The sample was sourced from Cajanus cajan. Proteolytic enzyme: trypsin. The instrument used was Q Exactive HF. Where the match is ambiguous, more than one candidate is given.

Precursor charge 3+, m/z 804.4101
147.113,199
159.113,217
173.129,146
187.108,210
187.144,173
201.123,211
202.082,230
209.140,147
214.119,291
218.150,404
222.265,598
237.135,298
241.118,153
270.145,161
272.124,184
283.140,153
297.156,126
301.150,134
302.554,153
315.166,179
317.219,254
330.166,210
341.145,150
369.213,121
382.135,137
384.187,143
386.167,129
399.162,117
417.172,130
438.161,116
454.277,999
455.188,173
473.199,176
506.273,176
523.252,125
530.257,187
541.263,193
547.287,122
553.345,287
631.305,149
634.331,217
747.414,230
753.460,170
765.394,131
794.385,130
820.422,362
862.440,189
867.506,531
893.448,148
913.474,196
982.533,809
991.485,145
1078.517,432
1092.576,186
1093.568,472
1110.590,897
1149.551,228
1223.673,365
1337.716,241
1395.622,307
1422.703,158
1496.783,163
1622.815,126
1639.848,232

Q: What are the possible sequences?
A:
* GDVNSISVGSGTNIQDNSLVHVAK	99%

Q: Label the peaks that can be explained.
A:
m/z 454.277: y4
m/z 1110.590: y10
m/z 982.533: y9
m/z 867.506: y8
m/z 1093.568: y10-17
m/z 218.150: y2
m/z 1223.673: y11
m/z 820.422: y16^2
m/z 237.135: int VH
m/z 214.119: int VN
m/z 553.345: y5
m/z 317.219: y3
m/z 1337.716: y12
m/z 1639.848: y16
m/z 202.082: int NS
m/z 159.113: y3^2
m/z 201.123: y2-17
m/z 187.108: int SV
m/z 147.113: y1
m/z 913.474: y18^2
m/z 1092.576: y10-18
m/z 272.124: b3
m/z 315.166: int NSI
m/z 473.199: b5
m/z 455.188: b5-18
m/z 753.460: y7
m/z 283.140: int VNS-18
m/z 209.140: int VH-28
m/z 301.150: int VNS
m/z 386.167: b4
m/z 297.156: int NSI-18
m/z 1622.815: y16-17
m/z 547.287: y10-17^2
Probable second peptide in the scan: TLDMASEDLGAPAYR (2+), giving b3 330.166, y4 506.273, y6 634.331, y7 747.414, y8 862.440, y9 991.485, y10 1078.517, y11 1149.551, y13 1395.622